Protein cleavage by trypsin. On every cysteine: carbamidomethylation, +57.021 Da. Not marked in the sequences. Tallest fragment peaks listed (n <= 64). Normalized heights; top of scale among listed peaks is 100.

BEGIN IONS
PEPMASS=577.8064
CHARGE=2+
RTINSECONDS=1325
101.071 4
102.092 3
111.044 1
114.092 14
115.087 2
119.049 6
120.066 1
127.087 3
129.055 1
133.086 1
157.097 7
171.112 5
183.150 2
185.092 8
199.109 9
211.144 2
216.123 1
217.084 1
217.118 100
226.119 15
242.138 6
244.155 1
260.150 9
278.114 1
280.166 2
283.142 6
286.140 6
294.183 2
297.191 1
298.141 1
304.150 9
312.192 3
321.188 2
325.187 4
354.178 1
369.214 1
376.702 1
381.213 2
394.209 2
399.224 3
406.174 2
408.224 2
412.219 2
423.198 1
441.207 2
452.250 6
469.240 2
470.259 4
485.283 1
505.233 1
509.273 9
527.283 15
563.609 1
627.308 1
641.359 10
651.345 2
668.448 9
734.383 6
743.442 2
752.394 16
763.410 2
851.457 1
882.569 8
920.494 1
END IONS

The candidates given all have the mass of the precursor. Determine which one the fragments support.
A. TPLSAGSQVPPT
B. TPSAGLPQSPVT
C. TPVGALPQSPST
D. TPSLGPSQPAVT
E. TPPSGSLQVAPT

A
The matched b and y ions number 7 for A, 5 for B, 4 for C, 4 for D and 3 for E.

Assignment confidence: fairly high
Peak annotations: 101.071 Imm-Q, 120.066 y1, 171.112 a2, 183.150 int PL-CO, 199.109 b2, 211.144 int PL, 217.118 y2, 294.183 b3-H2O, 312.192 b3, 325.187 int QVP, 369.214 int PLSA, 381.213 b4-H2O, 399.224 b4, 412.219 int SQVP, 452.250 b5-H2O, 470.259 b5, 509.273 b6-H2O, 527.283 b6